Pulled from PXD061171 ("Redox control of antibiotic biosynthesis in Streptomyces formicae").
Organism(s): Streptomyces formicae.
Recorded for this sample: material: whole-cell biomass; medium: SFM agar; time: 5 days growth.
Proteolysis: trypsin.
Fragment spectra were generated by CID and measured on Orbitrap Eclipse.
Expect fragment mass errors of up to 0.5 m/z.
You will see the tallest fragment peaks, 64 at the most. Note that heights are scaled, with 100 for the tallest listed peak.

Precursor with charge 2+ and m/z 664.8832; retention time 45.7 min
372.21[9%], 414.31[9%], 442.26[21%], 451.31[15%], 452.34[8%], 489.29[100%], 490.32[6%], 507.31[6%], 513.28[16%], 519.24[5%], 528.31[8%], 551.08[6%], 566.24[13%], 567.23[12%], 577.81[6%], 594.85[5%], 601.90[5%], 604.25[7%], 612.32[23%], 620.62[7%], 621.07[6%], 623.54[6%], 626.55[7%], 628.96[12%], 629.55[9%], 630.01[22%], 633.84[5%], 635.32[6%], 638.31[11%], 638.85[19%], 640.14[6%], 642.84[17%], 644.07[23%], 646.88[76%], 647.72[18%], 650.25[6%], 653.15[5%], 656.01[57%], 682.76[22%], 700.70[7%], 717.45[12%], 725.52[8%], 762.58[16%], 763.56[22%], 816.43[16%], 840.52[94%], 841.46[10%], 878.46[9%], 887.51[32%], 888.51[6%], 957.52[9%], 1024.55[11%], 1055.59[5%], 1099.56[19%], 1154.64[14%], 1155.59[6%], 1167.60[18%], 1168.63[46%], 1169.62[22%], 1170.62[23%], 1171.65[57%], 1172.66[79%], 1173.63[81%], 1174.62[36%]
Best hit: (+304.21)-HAVLDTNVR
Confidence: 0.99
Mods: a TMTpro tag on the N-terminus
Calculated mass: 1327.7533 Da
Bond coverage: 7 of 8
From protein: Adenine DNA glycosylase (KY5_4504c, A0A291QD25)
Protein positions: 158-166
Species: Streptomyces formicae
Neutral mass: 1327.752 Da
Order not fixed by the main ion series: T6-N7
Fragment matches:
- a1, 414.31
- b1, 442.26
- y4, 489.29
- y4 isotope, 490.32
- b2, 513.28
- b7++, 528.31
- b8++, 577.81
- y5, 604.25
- b3, 612.32
- parent-H2O++, 656.01
- y6, 717.45
- b4, 725.52
- y7, 816.43
- b5, 840.52
- b5 isotope, 841.46
- y8, 887.51
- y8 isotope, 888.51
- b7, 1055.59
- b8, 1154.64
- b8 isotope, 1155.59